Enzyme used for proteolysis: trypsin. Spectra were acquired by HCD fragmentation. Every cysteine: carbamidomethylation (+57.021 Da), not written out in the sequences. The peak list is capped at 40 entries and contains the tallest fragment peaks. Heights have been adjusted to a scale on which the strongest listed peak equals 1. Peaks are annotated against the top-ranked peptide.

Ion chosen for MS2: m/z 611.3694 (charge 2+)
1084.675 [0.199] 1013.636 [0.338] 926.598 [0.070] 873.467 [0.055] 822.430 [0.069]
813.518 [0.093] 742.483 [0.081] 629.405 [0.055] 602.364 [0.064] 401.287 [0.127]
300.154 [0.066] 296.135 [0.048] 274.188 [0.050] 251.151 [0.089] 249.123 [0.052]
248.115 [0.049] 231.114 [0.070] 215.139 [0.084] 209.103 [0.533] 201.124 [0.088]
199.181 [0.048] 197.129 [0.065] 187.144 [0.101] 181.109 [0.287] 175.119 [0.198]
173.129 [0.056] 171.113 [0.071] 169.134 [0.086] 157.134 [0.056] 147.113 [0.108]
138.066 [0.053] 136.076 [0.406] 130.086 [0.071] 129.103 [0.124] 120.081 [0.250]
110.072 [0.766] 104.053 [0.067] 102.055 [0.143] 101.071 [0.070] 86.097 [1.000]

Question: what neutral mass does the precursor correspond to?
1220.724 Da, i.e. (m/z − 1.00728) × 2.

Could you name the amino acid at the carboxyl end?
Arginine, R.

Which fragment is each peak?
175.119: y1+, 401.287: y3+, 629.405: y5+, 742.483: y6+, 813.518: y7+, 926.598: y8+, 1013.636: y9+, 1084.675: y10+, 209.103: b2+, 296.135: b3+, 181.109: a2+, 602.364: p-H2O++, 173.129: int. SL-CO, 201.124: int. SL, 86.097: imm L/I, 110.072: imm H

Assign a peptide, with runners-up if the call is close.
HASLALIDILR (prob. 0.99)